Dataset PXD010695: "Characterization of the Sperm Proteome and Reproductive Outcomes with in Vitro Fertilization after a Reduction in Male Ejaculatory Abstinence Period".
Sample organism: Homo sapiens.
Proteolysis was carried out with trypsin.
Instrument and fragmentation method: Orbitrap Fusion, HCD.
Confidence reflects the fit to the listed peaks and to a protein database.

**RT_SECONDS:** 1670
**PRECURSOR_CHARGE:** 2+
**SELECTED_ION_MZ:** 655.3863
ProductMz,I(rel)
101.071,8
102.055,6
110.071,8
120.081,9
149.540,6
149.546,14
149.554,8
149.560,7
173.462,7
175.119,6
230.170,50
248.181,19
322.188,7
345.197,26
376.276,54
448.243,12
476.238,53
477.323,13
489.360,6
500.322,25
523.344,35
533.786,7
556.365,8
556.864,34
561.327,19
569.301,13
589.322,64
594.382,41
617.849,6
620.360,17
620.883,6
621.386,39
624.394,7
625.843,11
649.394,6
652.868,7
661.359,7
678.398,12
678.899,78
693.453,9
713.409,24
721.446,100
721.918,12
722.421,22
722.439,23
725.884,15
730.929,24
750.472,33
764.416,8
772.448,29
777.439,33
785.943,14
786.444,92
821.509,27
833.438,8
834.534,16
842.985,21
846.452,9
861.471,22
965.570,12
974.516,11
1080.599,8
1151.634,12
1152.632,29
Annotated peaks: y1 +K(tmt) (376.276) | y2 +T (477.323) | y3 +F (624.394) | y4 +P (721.446) | y5 +L (834.534) | y6 +M (965.570) | b1 +(tmt)-D (345.197) | b2 +M (476.238) | b3 +L (589.322) | b5 +PF (833.438) | a2 (448.243) | a3 (561.327) | immonium F (120.081) | intact tag (230.170)
Top candidate: (tmt)-DMLPFTK(tmt)
Probability correct: 0.99
Theoretical neutral mass: 1308.7517 Da; Mass error: +4.8 ppm; Explained intensity: 32%; Bonds covered: 6 of 6; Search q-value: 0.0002; Source protein: WD repeat-containing protein 64 (WDR64, B1ANS9); Neutral mass: 1308.758 Da; Residues the ladder does not order: none